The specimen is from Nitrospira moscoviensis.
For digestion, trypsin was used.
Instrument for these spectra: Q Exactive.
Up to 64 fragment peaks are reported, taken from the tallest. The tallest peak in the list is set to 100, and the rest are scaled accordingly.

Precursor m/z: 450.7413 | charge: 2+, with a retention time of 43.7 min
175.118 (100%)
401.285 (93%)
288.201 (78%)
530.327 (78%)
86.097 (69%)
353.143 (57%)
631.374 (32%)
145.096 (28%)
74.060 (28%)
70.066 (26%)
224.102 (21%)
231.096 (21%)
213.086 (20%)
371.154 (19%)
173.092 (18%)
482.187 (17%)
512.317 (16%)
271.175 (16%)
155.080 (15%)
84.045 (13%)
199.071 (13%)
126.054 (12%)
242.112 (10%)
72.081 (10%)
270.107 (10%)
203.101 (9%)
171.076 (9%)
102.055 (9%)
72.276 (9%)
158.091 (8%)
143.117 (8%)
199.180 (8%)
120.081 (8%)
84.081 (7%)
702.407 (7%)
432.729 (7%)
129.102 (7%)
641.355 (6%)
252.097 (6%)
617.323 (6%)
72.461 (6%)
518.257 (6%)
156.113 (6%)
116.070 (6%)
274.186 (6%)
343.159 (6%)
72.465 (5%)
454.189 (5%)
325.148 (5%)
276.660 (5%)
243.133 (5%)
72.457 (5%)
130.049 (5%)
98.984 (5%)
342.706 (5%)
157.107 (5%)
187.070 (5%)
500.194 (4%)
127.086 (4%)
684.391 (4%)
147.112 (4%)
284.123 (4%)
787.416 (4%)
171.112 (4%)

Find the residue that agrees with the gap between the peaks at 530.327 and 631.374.
Between the peaks lies a gap of 101.047, matching threonine (T), for which the residue mass is 101.048.

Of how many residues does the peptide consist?
It contains 8 residues.

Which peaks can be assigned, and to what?
imm T 74.060 | a1 84.045 | imm L/I 86.097 | imm E 102.055 | internal AT-CO 145.096 | internal AT-H2O 155.080 | y1-H2O 157.107 | y1-NH3 158.091 | a2 171.076 | internal AT 173.092 | y1 175.118 | b2 199.071 | internal TE-CO 203.101 | internal TE-H2O 213.086 | internal TE 231.096 | a3 242.112 | internal EI 243.133 | b3-H2O 252.097 | b3 270.107 | y2-NH3 271.175 | y2 288.201 | y6-H2O 2+ 342.706 | a4 343.159 | b4-H2O 353.143 | b4 371.154 | y3 401.285 | b5-H2O 482.187 | b5 500.194 | y4-H2O 512.317 | y4 530.327 | y5 631.374 | y6 702.407

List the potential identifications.
* (-17.03)-QSATEIIR [almost certain, 99%]

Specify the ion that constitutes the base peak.
m/z 175.118: y1, the last residue (R), charge 1+.